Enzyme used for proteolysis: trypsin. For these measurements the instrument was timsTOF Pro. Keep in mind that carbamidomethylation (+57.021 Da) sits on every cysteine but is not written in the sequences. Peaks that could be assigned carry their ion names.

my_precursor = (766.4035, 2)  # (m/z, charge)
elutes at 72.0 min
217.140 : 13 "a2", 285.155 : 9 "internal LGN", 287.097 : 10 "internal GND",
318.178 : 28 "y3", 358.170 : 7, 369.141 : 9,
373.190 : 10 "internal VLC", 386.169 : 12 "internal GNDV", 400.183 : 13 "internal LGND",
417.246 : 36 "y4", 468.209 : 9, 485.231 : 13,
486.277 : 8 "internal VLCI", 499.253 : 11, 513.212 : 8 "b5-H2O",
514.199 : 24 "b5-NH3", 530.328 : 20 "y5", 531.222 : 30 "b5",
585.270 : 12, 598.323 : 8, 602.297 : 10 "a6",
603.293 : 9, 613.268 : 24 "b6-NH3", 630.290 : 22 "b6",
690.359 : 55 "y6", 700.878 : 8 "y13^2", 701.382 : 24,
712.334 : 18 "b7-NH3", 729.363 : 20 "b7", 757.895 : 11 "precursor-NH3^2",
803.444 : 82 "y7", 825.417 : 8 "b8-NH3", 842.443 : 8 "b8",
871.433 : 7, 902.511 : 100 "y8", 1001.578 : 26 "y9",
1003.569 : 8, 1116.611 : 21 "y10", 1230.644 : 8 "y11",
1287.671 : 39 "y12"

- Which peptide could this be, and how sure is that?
  1) MLGNDVVLCIVGNK (high, 99%)